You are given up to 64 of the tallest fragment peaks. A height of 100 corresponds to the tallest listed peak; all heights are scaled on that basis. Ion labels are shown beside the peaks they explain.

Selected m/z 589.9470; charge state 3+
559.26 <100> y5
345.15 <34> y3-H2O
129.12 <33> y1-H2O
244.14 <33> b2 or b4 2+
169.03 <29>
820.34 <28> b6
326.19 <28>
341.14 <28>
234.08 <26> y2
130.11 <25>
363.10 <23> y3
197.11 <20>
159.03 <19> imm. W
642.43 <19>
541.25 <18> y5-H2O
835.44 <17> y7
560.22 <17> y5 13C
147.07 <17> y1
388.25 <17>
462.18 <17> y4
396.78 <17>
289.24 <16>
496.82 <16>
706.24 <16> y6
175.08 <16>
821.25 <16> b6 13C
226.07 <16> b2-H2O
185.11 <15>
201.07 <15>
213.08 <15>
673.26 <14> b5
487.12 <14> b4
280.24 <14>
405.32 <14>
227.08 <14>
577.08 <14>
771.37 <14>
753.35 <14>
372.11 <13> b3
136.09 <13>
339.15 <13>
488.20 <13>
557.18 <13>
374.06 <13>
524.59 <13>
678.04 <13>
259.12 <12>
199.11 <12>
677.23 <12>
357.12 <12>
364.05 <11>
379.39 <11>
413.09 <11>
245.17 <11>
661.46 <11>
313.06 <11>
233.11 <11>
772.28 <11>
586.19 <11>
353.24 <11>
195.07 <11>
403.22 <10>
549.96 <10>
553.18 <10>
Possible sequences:
1) DQKDWFIEM(+15.99)PVESK [99%]
Modified residues: oxidation on M9
Monoisotopic mass: 1766.8185 Da
Error: +0.4 ppm
Backbone bonds with an ion: 11 of 13
From protein: Microtubule-associated protein 2 (Map2, P15146)
Residues: 261-274

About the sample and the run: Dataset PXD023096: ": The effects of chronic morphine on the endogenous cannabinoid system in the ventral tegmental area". Derived from Rattus norvegicus. Source instrument: Orbitrap Fusion Lumos. Fragment m/z values are accurate only to about 0.5.